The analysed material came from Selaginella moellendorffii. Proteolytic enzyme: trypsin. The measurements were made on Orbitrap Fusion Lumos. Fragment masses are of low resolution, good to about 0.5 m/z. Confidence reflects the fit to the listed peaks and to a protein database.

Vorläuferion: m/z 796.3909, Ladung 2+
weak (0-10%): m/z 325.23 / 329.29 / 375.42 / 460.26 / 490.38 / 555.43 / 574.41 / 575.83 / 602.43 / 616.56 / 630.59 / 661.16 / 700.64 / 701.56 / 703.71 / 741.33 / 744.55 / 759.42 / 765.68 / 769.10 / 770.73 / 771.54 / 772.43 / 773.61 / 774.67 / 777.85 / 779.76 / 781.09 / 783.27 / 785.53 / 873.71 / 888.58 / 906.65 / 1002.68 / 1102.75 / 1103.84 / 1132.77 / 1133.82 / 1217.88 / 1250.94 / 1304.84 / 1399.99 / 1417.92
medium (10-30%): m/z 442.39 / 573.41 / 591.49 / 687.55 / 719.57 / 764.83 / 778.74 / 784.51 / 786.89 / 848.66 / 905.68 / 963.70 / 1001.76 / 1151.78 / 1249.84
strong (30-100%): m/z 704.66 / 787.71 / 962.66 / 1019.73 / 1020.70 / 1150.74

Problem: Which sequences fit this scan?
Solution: AISAVMGGGEQTDSIR - very strong

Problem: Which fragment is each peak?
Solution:
* 375.42 = y3
* 490.38 = y4
* 591.49 = y5
* 719.57 = y6
* 848.66 = y7
* 905.68 = y8
* 962.66 = y9
* 1019.73 = y10
* 1150.74 = y11
* 1249.84 = y12
* 661.16 = y13^2
* 704.66 = y14^2
* 442.39 = b5
* 573.41 = b6
* 630.59 = b7
* 687.55 = b8
* 744.55 = b9
* 873.71 = b10
* 1001.76 = b11
* 1102.75 = b12
* 1217.88 = b13
* 1304.84 = b14
* 1417.92 = b15
* 888.58 = y8-NH3
* 1132.77 = y11-H2O
* 555.43 = b6-H2O
* 1399.99 = b15-H2O
* 787.71 = precursor-H2O^2
* 906.65 = y8 13C
* 963.70 = y9 13C
* 1020.70 = y10 13C
* 1103.84 = b12 13C
* 1133.82 = y11-H2O 13C
* 1151.78 = y11 13C
* 1250.94 = y12 13C

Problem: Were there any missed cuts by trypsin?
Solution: No missed sites.

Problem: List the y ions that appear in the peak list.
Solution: y3, y4, y5, y6, y7, y8, y9, y10, y11, y12, y13 and y14.